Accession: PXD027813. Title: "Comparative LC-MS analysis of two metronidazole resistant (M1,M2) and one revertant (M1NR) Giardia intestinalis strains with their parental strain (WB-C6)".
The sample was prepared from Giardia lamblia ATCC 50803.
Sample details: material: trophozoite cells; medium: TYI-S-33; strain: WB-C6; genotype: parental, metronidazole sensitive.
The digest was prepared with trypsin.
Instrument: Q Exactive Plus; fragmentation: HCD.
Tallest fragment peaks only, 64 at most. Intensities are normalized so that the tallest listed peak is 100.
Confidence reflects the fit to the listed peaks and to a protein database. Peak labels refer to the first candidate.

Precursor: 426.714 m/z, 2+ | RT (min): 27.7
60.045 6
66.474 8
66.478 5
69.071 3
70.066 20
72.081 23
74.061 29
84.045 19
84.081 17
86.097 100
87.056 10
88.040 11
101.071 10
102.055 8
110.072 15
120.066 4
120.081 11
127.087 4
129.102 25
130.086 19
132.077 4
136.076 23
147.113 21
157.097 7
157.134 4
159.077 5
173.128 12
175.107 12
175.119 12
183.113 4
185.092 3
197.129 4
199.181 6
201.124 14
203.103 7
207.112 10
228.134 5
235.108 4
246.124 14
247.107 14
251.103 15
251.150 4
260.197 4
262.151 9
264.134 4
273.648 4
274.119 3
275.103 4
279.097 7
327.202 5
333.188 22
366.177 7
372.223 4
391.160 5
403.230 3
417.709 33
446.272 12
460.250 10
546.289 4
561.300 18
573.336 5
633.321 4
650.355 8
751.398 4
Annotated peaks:
86.10: Imm-L/I
417.71: prec-18^2+
136.08: Imm-Y
333.19: y3
84.05: Imm-Q-17
561.30: y5
446.27: y4
175.12: y1
88.04: Imm-D
101.07: a1
262.15: y2
60.05: Imm-S
275.10: b2-17
264.13: a2
274.12: b2-18
Sequences that fit:
#1 QYDLASR, 98%
Mods: none; Theoretical neutral mass: 851.4137 Da; Cleavages seen: 5 of 6; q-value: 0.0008; From protein: Eukaryotic translation initiation factor eIF2A (GL50803_009899, D3KHR5); Taxon: Giardia intestinalis